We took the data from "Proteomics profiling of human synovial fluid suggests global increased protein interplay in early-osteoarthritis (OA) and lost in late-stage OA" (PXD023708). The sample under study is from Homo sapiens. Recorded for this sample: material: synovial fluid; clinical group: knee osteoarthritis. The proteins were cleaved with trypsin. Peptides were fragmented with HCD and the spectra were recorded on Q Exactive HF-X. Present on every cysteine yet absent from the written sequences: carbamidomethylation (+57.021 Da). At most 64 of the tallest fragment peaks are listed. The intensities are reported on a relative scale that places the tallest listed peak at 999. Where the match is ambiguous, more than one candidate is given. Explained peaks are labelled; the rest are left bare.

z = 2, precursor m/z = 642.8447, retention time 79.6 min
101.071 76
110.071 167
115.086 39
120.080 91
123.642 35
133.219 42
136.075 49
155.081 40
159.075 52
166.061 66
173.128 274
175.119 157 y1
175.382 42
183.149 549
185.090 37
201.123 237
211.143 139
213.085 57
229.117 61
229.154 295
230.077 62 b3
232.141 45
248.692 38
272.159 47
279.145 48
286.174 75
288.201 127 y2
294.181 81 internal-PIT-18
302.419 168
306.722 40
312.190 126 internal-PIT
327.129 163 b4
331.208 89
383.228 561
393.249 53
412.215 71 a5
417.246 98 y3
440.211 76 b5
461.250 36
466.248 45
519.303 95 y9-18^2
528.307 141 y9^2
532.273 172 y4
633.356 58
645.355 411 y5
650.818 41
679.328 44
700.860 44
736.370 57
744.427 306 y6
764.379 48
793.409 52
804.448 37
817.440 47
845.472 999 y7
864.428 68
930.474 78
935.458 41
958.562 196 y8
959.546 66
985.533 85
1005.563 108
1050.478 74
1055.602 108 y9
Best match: GGDPITVIDEIR (very high)
Mass error: +2.1 ppm
Bonds covered: 9 of 11
Protein match: Complement factor B (CFB, P00751)
Peptide ends: one end was not made by the enzyme